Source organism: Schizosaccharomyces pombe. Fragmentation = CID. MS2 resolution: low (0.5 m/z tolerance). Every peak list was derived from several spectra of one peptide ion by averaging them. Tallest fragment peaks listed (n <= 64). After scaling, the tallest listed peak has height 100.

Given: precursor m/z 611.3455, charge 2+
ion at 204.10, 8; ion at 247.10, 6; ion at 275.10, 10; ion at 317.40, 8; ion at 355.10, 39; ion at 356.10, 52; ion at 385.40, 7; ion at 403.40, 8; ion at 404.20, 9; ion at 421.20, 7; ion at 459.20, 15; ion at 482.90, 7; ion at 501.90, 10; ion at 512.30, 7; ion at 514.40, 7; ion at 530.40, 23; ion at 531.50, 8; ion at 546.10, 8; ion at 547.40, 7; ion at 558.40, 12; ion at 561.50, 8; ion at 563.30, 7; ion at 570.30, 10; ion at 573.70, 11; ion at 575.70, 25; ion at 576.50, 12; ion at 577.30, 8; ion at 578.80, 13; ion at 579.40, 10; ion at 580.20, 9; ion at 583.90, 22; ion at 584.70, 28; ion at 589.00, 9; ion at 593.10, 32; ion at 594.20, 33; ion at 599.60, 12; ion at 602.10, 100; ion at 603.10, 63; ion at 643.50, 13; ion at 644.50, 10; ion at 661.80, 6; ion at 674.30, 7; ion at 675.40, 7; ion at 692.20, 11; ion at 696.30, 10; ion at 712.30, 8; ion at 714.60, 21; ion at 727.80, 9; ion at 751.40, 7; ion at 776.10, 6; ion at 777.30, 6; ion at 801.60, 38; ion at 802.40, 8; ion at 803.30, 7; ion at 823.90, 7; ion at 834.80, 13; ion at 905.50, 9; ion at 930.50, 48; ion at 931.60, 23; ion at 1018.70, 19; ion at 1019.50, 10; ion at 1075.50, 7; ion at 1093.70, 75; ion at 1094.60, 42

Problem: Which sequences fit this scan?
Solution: KYESAIAAALGK
Reliability: secure, 99%

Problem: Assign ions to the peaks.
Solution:
204.10: y2 +GK
317.40: y3 +L
459.20: y5 +AA
530.40: y6 +A
643.50: y7 +I
714.60: y8 +A
801.60: y9 +S
930.50: y10 +E
1093.70: y11 +Y
547.40: y11^2+
421.20: b3 +KYE
579.40: b5 +SA
905.50: b9
1018.70: b10 +L
512.30: y6-H2O
275.10: b2-NH3
403.40: b3-H2O
404.20: b3-NH3
561.50: b5-H2O
674.30: b6-H2O
602.10: precursor-H2O^2+
531.50: y6 isotope
802.40: y9 isotope
931.60: y10 isotope
1094.60: y11 isotope

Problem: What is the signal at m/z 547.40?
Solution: What appears at m/z 547.40 is y11^2+, namely the last 11 residues (YESAIAAALGK), charge 2+.